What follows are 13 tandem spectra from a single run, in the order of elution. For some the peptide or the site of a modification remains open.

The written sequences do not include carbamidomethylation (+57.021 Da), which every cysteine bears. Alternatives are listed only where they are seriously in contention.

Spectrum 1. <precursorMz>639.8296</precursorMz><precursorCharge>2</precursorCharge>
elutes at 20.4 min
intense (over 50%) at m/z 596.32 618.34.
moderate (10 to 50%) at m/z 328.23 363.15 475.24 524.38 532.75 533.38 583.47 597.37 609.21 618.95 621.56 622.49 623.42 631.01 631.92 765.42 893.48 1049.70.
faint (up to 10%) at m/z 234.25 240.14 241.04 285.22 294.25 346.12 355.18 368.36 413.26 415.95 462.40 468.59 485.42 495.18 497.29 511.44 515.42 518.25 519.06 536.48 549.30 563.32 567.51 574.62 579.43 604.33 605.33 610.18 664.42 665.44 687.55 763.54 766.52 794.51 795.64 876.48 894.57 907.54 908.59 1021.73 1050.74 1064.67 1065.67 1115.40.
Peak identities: 631.01 = prec-H2O++, 765.42 = y7+, 893.48 = y8+, 583.47 = y10++, 532.75 = y9++, 363.15 = y3+, 368.36 = b3-H2O+, 549.30 = y5+, 894.57 = y8+ isotope, 664.42 = y6+, 766.52 = y7+ isotope, 1064.67 = y9+, 497.29 = b4-NH3+, 1115.40 = b10-NH3+, 462.40 = y4+, 346.12 = y3-NH3+, 876.48 = y8-NH3+, 665.44 = y6+ isotope, 1065.67 = y9+ isotope
Shortlist: {"ITK(carb)QTDSVSEK": "low", "(carb)-ITKQTDSVSEK": "very low"}
The fragments leave the site open.

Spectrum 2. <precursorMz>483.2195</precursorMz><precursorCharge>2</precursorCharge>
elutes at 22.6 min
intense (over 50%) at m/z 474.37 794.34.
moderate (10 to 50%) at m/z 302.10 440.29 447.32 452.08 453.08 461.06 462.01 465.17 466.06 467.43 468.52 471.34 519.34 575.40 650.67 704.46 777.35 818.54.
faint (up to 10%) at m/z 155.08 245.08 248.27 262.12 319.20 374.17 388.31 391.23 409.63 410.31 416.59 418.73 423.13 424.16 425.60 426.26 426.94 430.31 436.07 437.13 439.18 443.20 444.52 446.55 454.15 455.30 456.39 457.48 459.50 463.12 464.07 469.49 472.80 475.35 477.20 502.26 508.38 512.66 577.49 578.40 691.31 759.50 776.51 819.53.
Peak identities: 474.37 = prec-H2O++, 794.34 = y6+, 777.35 = y6-NH3+, 575.40 = b4+, 447.32 = b3+, 818.54 = b6+, 519.34 = y4+, 704.46 = b5+, 302.10 = b2-NH3+, 776.51 = y6-H2O+, 391.23 = y3+, 374.17 = y3-NH3+, 819.53 = b6+ isotope, 262.12 = y2+, 502.26 = y4-NH3+, 430.31 = b3-NH3+, 319.20 = b2+
Shortlist: {"(carb)-KFQQENE": "moderate", "K(carb)FQQENE": "very low"}
The fragments leave the site open.

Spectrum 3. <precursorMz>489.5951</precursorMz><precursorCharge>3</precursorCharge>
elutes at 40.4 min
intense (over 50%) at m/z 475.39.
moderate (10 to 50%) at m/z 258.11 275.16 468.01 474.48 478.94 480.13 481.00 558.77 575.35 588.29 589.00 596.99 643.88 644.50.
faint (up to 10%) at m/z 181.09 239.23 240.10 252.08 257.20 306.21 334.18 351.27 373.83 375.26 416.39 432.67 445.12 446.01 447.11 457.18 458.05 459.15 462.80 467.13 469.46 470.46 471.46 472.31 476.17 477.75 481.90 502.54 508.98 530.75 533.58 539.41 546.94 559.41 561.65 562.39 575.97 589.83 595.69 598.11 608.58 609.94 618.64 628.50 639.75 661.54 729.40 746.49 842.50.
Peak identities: 596.99 = b11++, 643.88 = y12++, 588.29 = b11-NH3++ or b11-H2O++, 558.77 = y10++, 258.11 = y2-NH3+, 275.16 = y2+, 608.58 = y11++, 252.08 = b2+, 416.39 = y7++, 181.09 = b1+, 351.27 = b3+
Shortlist: {"(carb)-HAVITAVARDDQK": "high"}

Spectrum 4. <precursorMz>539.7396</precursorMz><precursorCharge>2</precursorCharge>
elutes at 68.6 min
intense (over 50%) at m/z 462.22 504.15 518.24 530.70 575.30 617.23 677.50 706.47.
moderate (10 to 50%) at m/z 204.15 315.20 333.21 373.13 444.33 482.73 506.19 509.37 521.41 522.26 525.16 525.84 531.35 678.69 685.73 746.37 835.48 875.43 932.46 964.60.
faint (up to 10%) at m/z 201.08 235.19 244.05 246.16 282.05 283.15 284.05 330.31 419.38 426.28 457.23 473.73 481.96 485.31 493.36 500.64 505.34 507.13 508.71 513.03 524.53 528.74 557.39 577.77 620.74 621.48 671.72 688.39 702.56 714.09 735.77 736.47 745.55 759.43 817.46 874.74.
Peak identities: 617.23 = b5+, 462.22 = y4+, 530.70 = prec-H2O++, 575.30 = y5+, 706.47 = y6+, 504.15 = b4+, 835.48 = y7+, 746.37 = b6+, 373.13 = b3+, 875.43 = b7+, 333.21 = y3+, 482.73 = y8++, 964.60 = y8+, 932.46 = b8+, 204.15 = y2+, 444.33 = y4-H2O+, 315.20 = y3-H2O+, 244.05 = b2+, 817.46 = y7-H2O+, 557.39 = y5-H2O+, 688.39 = y6-H2O+, 505.34 = b4+ isotope
Shortlist: {"(carb)-AEEMIEEGK": "high"}

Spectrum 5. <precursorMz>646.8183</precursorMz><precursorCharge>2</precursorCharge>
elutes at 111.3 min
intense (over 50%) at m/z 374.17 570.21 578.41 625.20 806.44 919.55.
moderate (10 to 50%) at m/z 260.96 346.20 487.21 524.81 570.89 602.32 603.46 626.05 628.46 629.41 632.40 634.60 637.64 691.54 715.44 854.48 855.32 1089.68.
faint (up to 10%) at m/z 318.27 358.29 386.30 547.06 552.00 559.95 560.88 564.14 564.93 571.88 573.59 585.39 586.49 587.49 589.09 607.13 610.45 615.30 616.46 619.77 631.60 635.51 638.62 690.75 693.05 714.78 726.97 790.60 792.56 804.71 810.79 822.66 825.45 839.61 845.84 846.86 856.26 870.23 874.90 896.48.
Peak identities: 919.55 = y9+, 578.41 = y6+, 806.44 = y8+, 374.17 = b3+, 637.64 = prec-H2O++, 487.21 = b4+, 602.32 = b5+, 715.44 = b6+, 691.54 = y7+, 1089.68 = y11+, 260.96 = b2+ or y3+, 346.20 = a3+, 603.46 = b5+ isotope, 318.27 = y4+
Shortlist: {"(carb)-CGIIDLPYGGGK": "high"}

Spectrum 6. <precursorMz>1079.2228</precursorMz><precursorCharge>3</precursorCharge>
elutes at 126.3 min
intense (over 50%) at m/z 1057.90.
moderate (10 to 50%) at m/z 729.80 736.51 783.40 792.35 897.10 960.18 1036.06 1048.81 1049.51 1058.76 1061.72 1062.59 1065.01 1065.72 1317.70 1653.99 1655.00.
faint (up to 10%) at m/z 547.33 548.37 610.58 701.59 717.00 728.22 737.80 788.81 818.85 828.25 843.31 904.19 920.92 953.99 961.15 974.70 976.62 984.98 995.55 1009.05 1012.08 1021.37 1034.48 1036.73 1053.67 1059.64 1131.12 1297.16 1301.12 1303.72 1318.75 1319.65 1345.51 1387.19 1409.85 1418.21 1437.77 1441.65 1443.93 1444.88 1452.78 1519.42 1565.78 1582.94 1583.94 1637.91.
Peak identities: 1653.99 = y17+, 1655.00 = y17+ isotope, 1317.70 = b11+, 792.35 = b13++ or y23-NH3+++, 960.18 = y19++, 897.10 = b15++, 1053.67 = b19++, 974.70 = b8+, 1318.75 = b11+ isotope, 1582.94 = b13+, 1444.88 = y15+ isotope, 1443.93 = y15+, 1583.94 = b13+ isotope, 953.99 = b17++, 1345.51 = y26++, 1565.78 = b13-NH3+, 547.33 = b4+
Shortlist: {"(carb)-RYALPNSEVMIHQPLGGAQGQATEIEIAAK": "very low"}

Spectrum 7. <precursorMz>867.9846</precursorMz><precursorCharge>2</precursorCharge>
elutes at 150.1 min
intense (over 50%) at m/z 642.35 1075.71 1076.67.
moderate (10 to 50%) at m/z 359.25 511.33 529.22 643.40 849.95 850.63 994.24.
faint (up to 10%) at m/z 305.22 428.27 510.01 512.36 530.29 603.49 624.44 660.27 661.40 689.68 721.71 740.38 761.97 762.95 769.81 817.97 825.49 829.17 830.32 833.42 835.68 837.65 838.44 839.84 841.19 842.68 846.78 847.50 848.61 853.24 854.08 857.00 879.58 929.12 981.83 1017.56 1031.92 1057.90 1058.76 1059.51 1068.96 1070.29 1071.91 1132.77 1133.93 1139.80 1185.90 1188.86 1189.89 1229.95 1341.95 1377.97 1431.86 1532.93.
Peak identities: 1075.71 = y10+, 1076.67 = y10+ isotope, 642.35 = b6-H2O+, 643.40 = b6-H2O+ isotope, 529.22 = b5-H2O+, 359.25 = b3+, 1188.86 = y11+, 1189.89 = y11+ isotope, 660.27 = b6+, 428.27 = b4-H2O+, 530.29 = b5-H2O+ isotope, 603.49 = y6+, 879.58 = y8+, 1132.77 = b10+, 305.22 = y3+
Shortlist: {"(carb)-TLTSTLPVYLNALTGK": "low"}

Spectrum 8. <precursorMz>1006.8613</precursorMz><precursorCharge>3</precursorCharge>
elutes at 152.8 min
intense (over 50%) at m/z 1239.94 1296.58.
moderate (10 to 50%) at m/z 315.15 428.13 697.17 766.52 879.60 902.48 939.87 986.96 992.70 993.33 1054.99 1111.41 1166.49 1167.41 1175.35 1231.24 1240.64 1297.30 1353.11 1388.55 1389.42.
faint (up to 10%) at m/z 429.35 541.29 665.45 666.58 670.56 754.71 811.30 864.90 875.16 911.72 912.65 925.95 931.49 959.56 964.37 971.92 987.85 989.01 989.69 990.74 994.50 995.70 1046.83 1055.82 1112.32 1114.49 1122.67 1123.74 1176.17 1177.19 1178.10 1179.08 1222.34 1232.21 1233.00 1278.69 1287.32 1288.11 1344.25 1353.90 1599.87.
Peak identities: 1296.58 = y22++, 1239.94 = y21++, 1054.99 = y18++, 1353.11 = y23++, 1388.55 = y24++, 1175.35 = y20++, 697.17 = y12++, 1111.41 = y19++, 939.87 = y16++, 879.60 = y8+, 428.13 = b4+, 902.48 = y23+++, 315.15 = b3+, 1166.49 = y20-H2O++ or y20-NH3++, 766.52 = y7+, 925.95 = y24+++, 541.29 = b5+, 1287.32 = y22-H2O++, 670.56 = b6+, 875.16 = y15++, 665.45 = y6+, 811.30 = y14++, 911.72 = b8+, 754.71 = y13++
Shortlist: {"(carb)-TVAILEQLTEEQLDREIDLTSAFGRK": "high"}

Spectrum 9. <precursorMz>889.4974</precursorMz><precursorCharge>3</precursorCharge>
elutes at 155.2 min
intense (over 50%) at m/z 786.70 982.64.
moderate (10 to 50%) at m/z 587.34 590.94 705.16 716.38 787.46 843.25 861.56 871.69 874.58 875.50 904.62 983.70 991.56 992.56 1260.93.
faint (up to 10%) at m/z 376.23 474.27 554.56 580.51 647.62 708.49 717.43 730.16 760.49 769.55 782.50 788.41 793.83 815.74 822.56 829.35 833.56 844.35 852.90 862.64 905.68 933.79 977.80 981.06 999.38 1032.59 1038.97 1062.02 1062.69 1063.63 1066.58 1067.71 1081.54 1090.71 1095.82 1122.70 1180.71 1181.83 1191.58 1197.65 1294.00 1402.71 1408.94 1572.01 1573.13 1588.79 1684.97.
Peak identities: 982.64 = y10+, 786.70 = b14++, 983.70 = y10+ isotope, 843.25 = b15++, 705.16 = b13++, 590.94 = b11++, 1260.93 = b24++, 1572.01 = b14+, 1095.82 = y11+, 1408.94 = b13+, 1180.71 = b11+, 1191.58 = y23++, 647.62 = b12++, 1684.97 = b15+, 829.35 = y16++, 793.83 = y15++, 1181.83 = b11+ isotope, 782.50 = b7+, 1081.54 = b10+, 1573.13 = b14+ isotope, 1294.00 = b12+
Shortlist: {"(carb)-NKGVQLVLDAVLDYLPAPTDVAAIK": "moderate"}

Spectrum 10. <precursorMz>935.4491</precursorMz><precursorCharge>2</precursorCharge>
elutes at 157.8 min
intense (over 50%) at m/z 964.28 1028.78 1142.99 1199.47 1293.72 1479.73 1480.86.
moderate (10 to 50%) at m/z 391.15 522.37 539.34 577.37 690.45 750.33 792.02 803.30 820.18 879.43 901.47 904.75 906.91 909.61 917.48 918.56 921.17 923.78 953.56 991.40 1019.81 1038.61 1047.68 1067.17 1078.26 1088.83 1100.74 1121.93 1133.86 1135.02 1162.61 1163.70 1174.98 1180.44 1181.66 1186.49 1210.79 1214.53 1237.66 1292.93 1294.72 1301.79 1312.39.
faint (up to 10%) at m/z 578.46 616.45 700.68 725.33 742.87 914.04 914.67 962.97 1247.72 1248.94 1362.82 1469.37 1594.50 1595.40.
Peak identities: 1479.73 = b12+, 1480.86 = b12+ isotope, 1293.72 = b11+, 1294.72 = b11+ isotope, 577.37 = y4+, 391.15 = y3+, 803.30 = y6+, 690.45 = y5+, 1019.81 = y8+, 1162.61 = b10-H2O+, 904.75 = y7+, 1163.70 = b10-H2O+ isotope, 1180.44 = b10+, 1362.82 = y11+, 1247.72 = y10+, 578.46 = y4+ isotope
Shortlist: {"(carb)-AVFFDLDDTLLWDEK": "high"}

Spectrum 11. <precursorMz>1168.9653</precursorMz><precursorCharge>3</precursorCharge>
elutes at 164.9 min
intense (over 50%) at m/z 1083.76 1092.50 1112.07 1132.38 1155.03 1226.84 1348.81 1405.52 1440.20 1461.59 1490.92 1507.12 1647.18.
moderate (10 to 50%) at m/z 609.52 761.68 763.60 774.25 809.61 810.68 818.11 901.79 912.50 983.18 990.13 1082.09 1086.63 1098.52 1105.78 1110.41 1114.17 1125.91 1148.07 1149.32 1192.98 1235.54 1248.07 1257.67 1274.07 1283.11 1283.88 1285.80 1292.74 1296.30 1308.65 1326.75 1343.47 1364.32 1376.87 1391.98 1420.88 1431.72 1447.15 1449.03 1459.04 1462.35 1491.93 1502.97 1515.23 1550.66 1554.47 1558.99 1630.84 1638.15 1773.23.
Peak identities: 1092.50 = y19++, 1440.20 = y26++, 1083.76 = y30+++, 1326.75 = y24++, 1283.11 = y23++, 1086.63 = b20++, 1376.87 = b26-H2O++, 912.50 = a9+
Shortlist: {"(carb)-VNPSSVILSGVLLLEHLGWNEAADLVIKSMEK": "very low", "VNPSSVILSGVLLLEHLGWNEAADLVIK(carb)SMEK": "very low"}
The fragments leave the site open.

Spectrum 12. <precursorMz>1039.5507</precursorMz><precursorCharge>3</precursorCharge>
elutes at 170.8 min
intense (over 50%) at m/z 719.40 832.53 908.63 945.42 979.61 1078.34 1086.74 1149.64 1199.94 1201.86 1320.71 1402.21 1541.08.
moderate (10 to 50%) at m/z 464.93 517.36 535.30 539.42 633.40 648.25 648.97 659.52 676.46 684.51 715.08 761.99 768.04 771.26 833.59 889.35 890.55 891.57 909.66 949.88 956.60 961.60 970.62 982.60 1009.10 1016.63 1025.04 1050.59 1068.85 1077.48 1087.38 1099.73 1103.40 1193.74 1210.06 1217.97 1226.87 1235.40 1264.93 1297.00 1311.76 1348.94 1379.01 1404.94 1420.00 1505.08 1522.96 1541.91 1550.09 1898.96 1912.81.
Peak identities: 832.53 = b8+, 908.63 = y8+, 1199.94 = y22++, 979.61 = y9+, 1149.64 = y11+, 1402.21 = y26++, 1086.74 = y20++, 719.40 = b7+, 890.55 = y8-H2O+, 1235.40 = y23++, 1025.04 = b19-H2O++, 771.26 = y14++, 1016.63 = b10+, 909.66 = y8+ isotope, 961.60 = y9-H2O+, 535.30 = b5+, 833.59 = b8+ isotope, 1050.59 = y10+, 891.57 = y8-H2O+ isotope, 1210.06 = b23++, 1348.94 = b13+, 648.97 = y12++
Shortlist: {"(carb)-IGTYGLAILANAFDIPFFVAAPLSTFDTK": "high"}

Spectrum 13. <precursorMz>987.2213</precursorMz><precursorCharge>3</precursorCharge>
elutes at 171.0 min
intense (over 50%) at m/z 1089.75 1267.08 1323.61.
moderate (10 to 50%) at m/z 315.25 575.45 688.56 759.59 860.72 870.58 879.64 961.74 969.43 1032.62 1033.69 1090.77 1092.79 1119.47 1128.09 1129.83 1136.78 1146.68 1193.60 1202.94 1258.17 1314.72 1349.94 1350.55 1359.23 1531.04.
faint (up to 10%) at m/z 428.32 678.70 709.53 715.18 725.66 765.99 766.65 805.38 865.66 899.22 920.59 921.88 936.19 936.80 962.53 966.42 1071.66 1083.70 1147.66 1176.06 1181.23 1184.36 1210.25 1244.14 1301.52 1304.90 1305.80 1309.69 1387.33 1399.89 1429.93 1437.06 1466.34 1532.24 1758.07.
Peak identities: 1323.61 = b26++, 1267.08 = b25++, 1089.75 = y11+, 1359.23 = b27++, 1128.09 = b23-H2O++ or b23-NH3++, 1314.72 = b26-H2O++ or b26-NH3++, 1193.60 = b24++, 315.25 = y3+, 1146.68 = b10+, 1032.62 = y10+, 575.45 = y5+, 1202.94 = y12+, 688.56 = y6+, 1136.78 = b23++, 1531.04 = b14+, 1090.77 = y11+ isotope, 759.59 = y7+, 1349.94 = b27-H2O++, 961.74 = y9+, 860.72 = y8+, 1147.66 = b10+ isotope, 1429.93 = y15+, 936.19 = b18++, 765.99 = b14++, 920.59 = b8+, 1399.89 = b13-H2O+, 1304.90 = b12+, 1184.36 = b24-H2O++, 1071.66 = y11-H2O+, 428.32 = y4+, 1758.07 = b17+, 709.53 = b13++
Shortlist: {"(carb)-DGINSKDFLIGTLIGGIIGATTALFLAPK": "very low", "DGINSK(carb)DFLIGTLIGGIIGATTALFLAPK": "very low"}
The fragments leave the site open.

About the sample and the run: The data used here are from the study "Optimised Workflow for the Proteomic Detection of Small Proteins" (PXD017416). Sample from Bacillus subtilis subsp. subtilis str. 168. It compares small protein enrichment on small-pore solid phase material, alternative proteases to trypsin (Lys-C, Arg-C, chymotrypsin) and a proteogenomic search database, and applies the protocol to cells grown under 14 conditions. Sample conditions: strain: 168 trp+; material: cells; extract: Lys-C digest; method: LTQ Orbitrap Elite, CID. The digesting enzyme was trypsin. Fragmentation was done with CID. The fragment scans are low resolution (about ±0.5 m/z).